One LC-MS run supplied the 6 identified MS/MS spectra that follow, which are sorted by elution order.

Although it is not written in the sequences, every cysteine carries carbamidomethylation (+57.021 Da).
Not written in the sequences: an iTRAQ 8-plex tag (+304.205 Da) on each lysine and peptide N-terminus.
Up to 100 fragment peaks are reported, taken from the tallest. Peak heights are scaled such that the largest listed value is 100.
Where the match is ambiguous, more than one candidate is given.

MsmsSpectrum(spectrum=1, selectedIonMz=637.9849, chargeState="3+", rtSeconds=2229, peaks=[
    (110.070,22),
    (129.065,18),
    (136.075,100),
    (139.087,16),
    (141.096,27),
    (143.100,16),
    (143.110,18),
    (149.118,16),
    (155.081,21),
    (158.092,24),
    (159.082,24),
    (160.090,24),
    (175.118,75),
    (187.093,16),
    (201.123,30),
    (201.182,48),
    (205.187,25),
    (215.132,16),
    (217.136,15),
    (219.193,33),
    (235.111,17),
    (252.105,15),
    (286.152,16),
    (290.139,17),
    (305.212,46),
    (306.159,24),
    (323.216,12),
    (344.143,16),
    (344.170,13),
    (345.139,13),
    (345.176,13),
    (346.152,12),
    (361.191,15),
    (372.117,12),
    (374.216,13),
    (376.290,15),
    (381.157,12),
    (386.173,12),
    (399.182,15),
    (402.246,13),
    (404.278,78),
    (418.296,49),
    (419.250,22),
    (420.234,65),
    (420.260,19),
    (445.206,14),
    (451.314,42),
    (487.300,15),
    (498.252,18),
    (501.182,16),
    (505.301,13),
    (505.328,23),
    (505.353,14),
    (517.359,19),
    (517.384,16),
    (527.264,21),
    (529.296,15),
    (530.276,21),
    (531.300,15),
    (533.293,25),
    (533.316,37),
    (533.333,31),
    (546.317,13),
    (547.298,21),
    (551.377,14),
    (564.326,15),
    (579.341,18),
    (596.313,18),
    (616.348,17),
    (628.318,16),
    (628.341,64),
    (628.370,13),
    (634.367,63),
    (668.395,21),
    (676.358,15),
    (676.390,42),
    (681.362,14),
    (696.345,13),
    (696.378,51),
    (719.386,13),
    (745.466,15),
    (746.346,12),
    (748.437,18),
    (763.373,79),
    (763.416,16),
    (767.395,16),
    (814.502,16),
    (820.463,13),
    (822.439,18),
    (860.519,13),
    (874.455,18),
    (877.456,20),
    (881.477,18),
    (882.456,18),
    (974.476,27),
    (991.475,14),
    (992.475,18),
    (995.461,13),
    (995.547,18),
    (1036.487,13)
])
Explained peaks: 175.118: y1 | 306.159: y2 | 419.250: y3 | 547.298: y4 | 763.373: y6 | 991.475: y8 | 404.278: b1 | 505.328: b2 | 634.367: b3 | 763.416: b4 | 158.092: y1-17 | 530.276: y4-17 | 746.346: y6-17 | 974.476: y8-17 | 376.290: a1 | 345.139: internal SEQ | 305.212: tag ion
Potential peptides: {"VTEEGTDLSEQLMR": 0.99}
Monoisotopic mass: 1910.9562 Da
Bonds covered: 10 of 13
From protein: ELK domain-containing protein (AKAP9, A0ABI7WJN9)
Order not fixed by the main ion series: G5-T6, D7-L8, S9-E10

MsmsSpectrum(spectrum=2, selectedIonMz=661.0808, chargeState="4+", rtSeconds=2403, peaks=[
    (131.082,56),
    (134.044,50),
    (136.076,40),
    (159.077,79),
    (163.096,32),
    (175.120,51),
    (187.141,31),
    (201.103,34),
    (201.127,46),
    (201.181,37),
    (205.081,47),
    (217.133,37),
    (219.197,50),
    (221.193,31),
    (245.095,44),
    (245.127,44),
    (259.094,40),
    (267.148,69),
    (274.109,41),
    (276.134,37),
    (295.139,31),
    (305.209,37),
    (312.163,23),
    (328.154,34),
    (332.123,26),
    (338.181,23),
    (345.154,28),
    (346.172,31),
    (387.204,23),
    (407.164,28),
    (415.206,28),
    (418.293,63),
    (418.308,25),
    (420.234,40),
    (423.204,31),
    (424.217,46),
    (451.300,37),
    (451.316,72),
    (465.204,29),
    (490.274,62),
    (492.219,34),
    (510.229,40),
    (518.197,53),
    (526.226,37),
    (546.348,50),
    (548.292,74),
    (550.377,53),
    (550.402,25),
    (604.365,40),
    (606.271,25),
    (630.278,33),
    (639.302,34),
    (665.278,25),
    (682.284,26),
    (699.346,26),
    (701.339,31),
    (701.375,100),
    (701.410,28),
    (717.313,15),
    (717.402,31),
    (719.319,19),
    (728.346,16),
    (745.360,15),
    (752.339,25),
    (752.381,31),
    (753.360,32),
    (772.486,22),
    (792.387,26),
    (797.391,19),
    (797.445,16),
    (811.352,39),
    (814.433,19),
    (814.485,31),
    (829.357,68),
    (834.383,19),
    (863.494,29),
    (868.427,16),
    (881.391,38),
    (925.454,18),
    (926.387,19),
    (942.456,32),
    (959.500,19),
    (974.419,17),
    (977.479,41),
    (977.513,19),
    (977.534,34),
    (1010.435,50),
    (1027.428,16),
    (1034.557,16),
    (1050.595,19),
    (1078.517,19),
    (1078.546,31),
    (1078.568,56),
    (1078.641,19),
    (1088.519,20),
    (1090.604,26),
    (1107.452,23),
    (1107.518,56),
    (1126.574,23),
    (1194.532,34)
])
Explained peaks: 175.120: y1 | 752.339: y6 | 881.391: y7 | 1010.435: y8 | 1194.532: y10 | 418.293: b1 | 546.348: b2 | 863.494: b5 | 977.513: b6 | 1090.604: b7 | 245.127: y2-17 | 959.500: b6-18 | 305.209: tag ion
Potential peptides: {"LQTTDNLLPM[+15.9949]SPEEFDEVSR": 0.90}
Monoisotopic mass: 2640.2896 Da
Bonds covered: 10 of 19
From protein: Signal transducer and activator of transcription (STAT1, A0ABI7ZKF4)
Order not fixed by the main ion series: T3-D5, L8-M10, S11-P12, F15-S19

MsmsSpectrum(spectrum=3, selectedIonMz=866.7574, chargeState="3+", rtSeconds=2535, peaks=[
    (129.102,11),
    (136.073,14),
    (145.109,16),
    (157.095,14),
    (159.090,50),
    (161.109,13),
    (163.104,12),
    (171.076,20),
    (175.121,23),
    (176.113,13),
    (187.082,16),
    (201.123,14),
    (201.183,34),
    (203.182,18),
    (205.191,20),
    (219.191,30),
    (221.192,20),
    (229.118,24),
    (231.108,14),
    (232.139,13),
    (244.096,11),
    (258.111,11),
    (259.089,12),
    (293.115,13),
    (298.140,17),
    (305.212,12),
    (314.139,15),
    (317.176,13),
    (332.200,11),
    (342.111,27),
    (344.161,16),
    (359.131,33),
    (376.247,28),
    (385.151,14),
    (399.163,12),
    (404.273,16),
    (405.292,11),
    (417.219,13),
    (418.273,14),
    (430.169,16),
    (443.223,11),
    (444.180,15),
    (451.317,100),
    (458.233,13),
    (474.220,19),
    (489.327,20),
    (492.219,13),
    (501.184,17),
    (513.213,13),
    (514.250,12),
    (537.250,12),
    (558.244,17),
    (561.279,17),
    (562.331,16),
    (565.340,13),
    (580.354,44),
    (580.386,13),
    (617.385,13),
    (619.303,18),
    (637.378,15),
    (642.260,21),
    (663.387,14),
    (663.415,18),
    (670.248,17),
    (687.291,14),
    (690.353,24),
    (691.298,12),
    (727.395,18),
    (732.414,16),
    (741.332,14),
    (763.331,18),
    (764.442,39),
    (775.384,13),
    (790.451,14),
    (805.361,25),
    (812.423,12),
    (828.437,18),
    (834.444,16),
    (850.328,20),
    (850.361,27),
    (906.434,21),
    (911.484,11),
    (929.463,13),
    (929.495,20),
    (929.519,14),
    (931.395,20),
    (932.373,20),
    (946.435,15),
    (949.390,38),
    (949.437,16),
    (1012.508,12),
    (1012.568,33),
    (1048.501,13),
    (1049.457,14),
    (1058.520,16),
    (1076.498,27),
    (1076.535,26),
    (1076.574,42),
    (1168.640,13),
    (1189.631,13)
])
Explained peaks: 175.121: y1 | 232.139: y2 | 690.353: y6 | 805.361: y7 | 906.434: y8 | 1076.535: y10 | 376.247: b1 | 489.327: b2 | 617.385: b3 | 732.414: b4 | 344.161: y3-17 | 1058.520: y10-18 | 305.212: tag ion
Potential peptides: {"AIQDM[+15.9949]AGSPAFLGITDEVTEGR": 0.90}
Monoisotopic mass: 2597.2950 Da
Bonds covered: 10 of 21
From protein: C-type lectin domain-containing protein (MBL2, A0ABI7Z8N3)
Order not fixed by the main ion series: M5-L12, G13-I14, E17-E20

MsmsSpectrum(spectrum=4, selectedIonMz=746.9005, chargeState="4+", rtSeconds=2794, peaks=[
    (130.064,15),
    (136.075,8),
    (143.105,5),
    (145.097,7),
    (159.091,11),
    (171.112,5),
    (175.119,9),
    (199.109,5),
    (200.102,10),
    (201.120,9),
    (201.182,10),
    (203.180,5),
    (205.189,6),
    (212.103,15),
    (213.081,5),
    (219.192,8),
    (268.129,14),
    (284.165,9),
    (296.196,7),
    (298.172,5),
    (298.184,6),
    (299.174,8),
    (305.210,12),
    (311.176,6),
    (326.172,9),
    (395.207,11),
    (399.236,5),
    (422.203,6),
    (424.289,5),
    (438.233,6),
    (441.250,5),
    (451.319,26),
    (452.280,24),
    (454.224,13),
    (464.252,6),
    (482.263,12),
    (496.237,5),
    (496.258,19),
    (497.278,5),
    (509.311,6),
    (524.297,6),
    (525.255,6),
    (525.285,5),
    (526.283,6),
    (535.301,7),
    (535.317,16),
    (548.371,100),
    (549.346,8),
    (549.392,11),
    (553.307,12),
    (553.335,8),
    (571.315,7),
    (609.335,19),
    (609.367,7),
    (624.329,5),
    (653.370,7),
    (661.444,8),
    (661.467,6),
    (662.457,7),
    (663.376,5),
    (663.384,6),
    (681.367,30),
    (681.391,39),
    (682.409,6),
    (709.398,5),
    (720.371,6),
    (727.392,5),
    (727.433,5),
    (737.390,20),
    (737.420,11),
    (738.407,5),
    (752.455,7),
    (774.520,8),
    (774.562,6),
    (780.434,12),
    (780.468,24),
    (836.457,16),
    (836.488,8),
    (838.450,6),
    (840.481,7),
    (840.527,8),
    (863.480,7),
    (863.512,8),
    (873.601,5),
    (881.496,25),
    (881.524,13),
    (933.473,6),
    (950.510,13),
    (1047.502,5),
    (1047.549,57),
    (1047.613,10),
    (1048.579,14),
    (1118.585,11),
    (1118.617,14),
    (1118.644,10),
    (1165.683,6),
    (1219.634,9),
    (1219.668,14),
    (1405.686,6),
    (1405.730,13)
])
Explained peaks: 175.119: y1 | 395.207: y3 | 496.258: y4 | 609.335: y5 | 737.390: y6 | 836.457: y7 | 950.510: y8 | 1047.549: y9 | 1118.585: y10 | 1219.634: y11 | 1405.730: y12 | 452.280: b1 | 553.335: b2 | 681.391: b3 | 780.468: b4 | 881.496: b5 | 720.371: y6-17 | 933.473: y8-17 | 535.317: b2-18 | 663.376: b3-18 | 863.480: b5-18 | 424.289: a1 | 752.455: a4 | 136.075: immonium Y | 159.091: immonium W
Potential peptides: {"FTQVTPTSLTAQWTAPNVQLTGYR": 0.99}
Monoisotopic mass: 2983.5710 Da
Bonds covered: 16 of 23
From protein: Fibronectin (FN1, A0ABI7ZUC0)
Order not fixed by the main ion series: P6-Q12, G22-Y23

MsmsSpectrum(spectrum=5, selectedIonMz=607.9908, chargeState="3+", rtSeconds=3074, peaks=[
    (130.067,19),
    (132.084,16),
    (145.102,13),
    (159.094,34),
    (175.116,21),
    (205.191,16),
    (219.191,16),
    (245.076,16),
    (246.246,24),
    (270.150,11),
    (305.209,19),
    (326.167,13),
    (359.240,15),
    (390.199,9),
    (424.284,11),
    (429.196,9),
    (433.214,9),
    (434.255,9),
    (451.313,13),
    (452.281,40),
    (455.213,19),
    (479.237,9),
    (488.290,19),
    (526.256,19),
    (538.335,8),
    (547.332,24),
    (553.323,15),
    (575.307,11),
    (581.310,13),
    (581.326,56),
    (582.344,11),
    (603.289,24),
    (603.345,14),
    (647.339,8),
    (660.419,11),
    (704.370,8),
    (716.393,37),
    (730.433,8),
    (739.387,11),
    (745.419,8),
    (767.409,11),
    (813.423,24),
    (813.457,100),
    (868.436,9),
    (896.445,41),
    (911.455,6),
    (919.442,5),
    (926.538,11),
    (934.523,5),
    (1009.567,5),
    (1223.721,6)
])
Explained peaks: 175.116: y1 | 359.240: y3 | 488.290: y4 | 716.393: y6 | 813.457: y7 | 926.538: y8 | 452.281: b1 | 581.326: b2 | 767.409: b3 | 896.445: b4 | 424.284: a1 | 553.323: a2 | 245.076: internal DE | 429.196: internal LDEA | 455.213: internal PLDE | 526.256: internal PLDEA | 159.094: immonium W
Potential peptides: {"FEWELPLDEALR": 0.99}
Monoisotopic mass: 1820.9616 Da
Bonds covered: 9 of 11
From protein: Extended synaptotagmin 1 (ESYT1, A0ABI7ZPZ3)
Order not fixed by the main ion series: L7-D8, A10-L11

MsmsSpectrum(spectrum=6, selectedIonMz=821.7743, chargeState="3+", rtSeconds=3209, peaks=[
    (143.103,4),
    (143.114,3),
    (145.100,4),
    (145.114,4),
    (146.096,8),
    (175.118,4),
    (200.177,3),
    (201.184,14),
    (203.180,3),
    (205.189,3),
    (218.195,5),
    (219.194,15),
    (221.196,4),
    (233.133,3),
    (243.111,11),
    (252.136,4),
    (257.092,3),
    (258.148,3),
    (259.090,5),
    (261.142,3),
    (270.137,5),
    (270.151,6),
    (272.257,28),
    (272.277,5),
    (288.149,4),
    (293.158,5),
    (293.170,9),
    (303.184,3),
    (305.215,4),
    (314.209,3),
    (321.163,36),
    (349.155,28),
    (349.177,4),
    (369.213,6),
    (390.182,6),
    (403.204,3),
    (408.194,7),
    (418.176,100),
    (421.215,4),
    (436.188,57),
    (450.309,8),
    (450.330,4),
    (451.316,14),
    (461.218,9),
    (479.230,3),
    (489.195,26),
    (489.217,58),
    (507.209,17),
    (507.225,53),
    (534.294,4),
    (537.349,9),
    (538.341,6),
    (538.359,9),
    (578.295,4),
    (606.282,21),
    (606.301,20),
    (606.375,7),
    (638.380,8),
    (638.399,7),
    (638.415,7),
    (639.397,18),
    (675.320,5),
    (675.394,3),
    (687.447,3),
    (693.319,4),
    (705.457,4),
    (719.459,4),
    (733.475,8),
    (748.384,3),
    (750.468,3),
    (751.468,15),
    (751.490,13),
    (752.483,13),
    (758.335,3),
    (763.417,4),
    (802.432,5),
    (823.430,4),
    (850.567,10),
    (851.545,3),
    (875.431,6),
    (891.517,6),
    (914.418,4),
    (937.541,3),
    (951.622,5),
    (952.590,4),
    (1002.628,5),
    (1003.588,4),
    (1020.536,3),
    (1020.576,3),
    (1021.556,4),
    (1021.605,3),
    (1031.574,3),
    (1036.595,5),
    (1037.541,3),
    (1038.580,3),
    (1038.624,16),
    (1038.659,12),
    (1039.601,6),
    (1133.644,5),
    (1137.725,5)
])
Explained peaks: 175.118: y1 | 252.136: y4(2+) | 606.375: b3 | 705.457: b4 | 891.517: b5 | 1020.576: b6 | 1133.644: b7 | 687.447: b4-18
Potential peptides: {"TVTVWELLSSEYFTAEQR": 0.90}
Monoisotopic mass: 2462.2636 Da
Bonds covered: 7 of 17
From protein: Plectin (PYGM, A0ABI7VTX6)
Order not fixed by the main ion series: T1-T3, L8-T14, A15-Q17

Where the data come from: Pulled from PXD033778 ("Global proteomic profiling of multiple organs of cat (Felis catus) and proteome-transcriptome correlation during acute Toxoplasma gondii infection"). The sample was sourced from Felis catus. Experimental condition: time: 7 days post-infection. Proteins were proteolysed with trypsin. Source instrument: TripleTOF 5600.